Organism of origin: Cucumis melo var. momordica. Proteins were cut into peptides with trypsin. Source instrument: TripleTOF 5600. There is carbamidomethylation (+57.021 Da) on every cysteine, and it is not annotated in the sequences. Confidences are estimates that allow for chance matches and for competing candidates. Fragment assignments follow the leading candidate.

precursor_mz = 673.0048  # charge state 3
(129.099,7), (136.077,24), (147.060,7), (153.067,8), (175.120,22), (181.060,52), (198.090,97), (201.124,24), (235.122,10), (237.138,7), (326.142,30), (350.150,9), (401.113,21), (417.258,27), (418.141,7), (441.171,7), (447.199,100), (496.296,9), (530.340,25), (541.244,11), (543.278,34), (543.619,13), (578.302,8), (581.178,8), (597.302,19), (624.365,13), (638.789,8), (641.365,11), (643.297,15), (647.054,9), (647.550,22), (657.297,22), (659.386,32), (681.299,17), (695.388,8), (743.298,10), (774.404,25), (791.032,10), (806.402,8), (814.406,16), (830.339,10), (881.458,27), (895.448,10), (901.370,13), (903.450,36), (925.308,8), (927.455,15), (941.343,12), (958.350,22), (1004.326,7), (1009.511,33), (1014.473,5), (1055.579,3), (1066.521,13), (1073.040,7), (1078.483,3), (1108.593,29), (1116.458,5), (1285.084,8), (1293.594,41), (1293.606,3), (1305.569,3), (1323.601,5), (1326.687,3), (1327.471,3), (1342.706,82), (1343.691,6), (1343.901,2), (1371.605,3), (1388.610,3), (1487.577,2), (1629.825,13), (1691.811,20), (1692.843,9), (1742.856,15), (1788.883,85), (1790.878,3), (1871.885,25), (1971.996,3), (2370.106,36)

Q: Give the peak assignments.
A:
y1 +R	175.120
y4 +HAL	496.296
y5 +Q	624.365
y6 +A	695.388
y8 +DA	881.458
y9 +Q	1009.511
y10 +V	1108.593
y12 +PH	1342.706
y15 +PHD	1691.811
y16 +P	1788.883
b6-18	657.297
b12-17	1305.569
a2	201.124
int PPHD	447.199

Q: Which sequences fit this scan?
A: EVPPHDPHVQDAAQHALR
Posterior probability: 0.99

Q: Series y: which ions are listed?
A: y1, y4, y5, y6, y8, y9, y10, y12, y15 and y16.

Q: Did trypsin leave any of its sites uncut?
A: Missed sites: 0.

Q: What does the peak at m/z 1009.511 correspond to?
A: The ion y9 gives the peak at m/z 1009.511; it corresponds to the last 9 residues (QDAAQHALR), charge 1+.